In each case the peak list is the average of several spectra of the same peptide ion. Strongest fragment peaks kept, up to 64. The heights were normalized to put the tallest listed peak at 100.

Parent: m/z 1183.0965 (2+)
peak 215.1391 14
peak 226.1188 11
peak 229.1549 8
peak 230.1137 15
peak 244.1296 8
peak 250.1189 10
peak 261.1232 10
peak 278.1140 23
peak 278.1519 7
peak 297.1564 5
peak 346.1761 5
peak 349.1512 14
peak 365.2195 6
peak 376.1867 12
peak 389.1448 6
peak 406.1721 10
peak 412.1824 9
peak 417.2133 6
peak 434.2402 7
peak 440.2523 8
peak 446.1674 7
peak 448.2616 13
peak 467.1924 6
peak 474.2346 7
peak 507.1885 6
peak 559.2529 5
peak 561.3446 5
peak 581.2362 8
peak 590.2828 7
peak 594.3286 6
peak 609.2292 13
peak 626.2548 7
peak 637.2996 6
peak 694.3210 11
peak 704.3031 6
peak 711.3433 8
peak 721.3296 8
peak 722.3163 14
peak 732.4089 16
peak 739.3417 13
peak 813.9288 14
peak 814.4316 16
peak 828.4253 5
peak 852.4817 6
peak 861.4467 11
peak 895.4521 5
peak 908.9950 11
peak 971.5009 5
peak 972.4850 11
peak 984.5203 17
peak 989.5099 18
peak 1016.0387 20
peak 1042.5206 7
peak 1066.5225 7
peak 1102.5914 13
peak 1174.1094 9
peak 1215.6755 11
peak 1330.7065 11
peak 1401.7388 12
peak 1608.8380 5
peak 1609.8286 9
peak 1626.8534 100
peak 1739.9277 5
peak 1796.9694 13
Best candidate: NYAGYGLPQADLIQEGNIGLMK (firm, 99%)
Formula: C105H165N27O33S | Theoretical neutral mass: 2364.1784 Da | Intensity explained: 65% | From protein: RNA polymerase sigma factor RpoH (rpoH, P0AGB3) | Protein positions: 67-88 | Species: Escherichia coli
Annotated peaks:
1626.8534,y15
278.1140,b2
989.5099,y9
814.4316,y15(2+) iso1
732.4089,y7
349.1512,b3
813.9288,y15(2+)
722.3163,b7-NH3
448.2616,y4
739.3417,b7
609.2292,b6-NH3
1102.5914,y10
1796.9694,y17
1401.7388,y13
861.4467,y8
226.1188,int(PQ)
1215.6755,y11
1330.7065,y12
972.4850,y9-NH3
261.1232,y2-NH3
250.1189,a2
406.1721,b4
412.1824,int(PQAD)
1609.8286,y15-NH3
721.3296,b7-H2O
711.3433,a7
626.2548,b6
278.1519,y2
389.1448,b4-NH3
297.1564,int(PQA)
971.5009,y9-H2O
1739.9277,y16
1608.8380,y15-H2O
561.3446,y5

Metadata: The sample under study is from Escherichia coli. Ions fragmented via HCD.